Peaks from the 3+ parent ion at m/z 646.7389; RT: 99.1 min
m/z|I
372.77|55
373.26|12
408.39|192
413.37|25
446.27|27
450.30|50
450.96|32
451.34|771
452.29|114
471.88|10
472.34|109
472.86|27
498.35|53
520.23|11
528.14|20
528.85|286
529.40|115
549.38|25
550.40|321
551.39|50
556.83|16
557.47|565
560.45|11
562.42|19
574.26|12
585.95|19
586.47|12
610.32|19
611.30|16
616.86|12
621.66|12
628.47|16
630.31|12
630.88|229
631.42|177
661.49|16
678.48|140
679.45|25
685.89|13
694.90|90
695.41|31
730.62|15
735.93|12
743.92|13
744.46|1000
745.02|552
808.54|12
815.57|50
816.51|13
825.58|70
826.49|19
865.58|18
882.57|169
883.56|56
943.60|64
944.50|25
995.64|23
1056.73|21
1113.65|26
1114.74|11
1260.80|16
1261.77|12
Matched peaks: 372.77: b5²⁺, 408.39: b6²⁺, 413.37: y4²⁺, 451.34: y1, 452.29: y1 iso1, 472.34: b7²⁺, 498.35: y6²⁺, 528.85: b8²⁺, 550.40: y2, 551.39: y2 iso1, 557.47: b9²⁺, 630.88: b10²⁺, 631.42: b4, 678.48: y3, 679.45: y3 iso1, 694.90: b11²⁺, 744.46: b5 or b12²⁺, 815.57: b6, 816.51: b6 iso1, 825.58: y4, 826.49: y4 iso1, 882.57: y5, 883.56: y5 iso1, 943.60: b7, 944.50: b7 iso1, 995.64: y6, 1056.73: b8, 1113.65: b9, 1114.74: b9 iso1, 1260.80: b10, 1261.77: b10 iso1
Suggested sequence: (+304.21)-AALALAQLGFQVK(+304.21)
Confidence: near certain
Mass error: -0.5 ppm; Intensity explained: 80%; Cleavages seen: 9 of 12; Protein: Rhodanese-related sulfurtransferase (KY5_0427c, A0A291Q1R9); Species: Streptomyces formicae; Measured neutral mass: 1937.195 Da

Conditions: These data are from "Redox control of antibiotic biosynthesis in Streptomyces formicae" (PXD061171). The sample analysed here came from Streptomyces formicae. Conditions of this sample: material: whole-cell biomass; medium: SFM agar; time: 5 days growth. The protein sample was treated with trypsin for digestion. Mass spectrometer: Orbitrap Eclipse. Fragmentation method: CID. Fragment tolerance: 0.5 m/z.